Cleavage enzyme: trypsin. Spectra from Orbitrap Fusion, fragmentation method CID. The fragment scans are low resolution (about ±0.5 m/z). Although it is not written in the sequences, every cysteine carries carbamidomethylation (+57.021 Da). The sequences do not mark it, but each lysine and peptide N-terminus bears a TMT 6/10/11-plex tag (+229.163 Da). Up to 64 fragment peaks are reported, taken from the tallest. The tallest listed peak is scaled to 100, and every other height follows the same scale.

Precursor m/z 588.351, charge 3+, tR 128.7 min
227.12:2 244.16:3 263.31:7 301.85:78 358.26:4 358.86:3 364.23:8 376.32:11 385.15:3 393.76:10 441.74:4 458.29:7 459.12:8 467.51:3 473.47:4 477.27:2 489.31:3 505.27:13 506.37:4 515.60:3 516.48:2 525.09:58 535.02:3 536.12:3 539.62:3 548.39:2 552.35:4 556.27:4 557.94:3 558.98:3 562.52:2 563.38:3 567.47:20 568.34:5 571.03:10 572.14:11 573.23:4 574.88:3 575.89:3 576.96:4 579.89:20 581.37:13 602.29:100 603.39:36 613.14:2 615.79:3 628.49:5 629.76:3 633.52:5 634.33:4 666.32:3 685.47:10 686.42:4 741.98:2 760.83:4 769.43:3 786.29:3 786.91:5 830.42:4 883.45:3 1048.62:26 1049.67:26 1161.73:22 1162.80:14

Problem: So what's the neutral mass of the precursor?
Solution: Neutral mass = 3 × (m/z − 1.00728) = 1762.031 Da.

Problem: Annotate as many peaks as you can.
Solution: 376.32 [y1]; 505.27 [y2]; 602.29 [y3]; 301.85 [y3 2+]; 830.42 [y5]; 489.31 [y6 2+]; 685.47 [b4]; 393.76 [b5 2+]; 467.51 [b6 2+]; 1048.62 [b7]; 525.09 [b7 2+]; 1161.73 [b8]; 581.37 [b8 2+]; 572.14 [b3 or b8-H2O 2+]; 506.37 [y2 iso1]; 603.39 [y3 iso1]; 686.42 [b4 iso1]; 1162.80 [b8 iso1]

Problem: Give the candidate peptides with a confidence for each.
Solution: {"TQLLTFDIPEK": "firm, 99%"}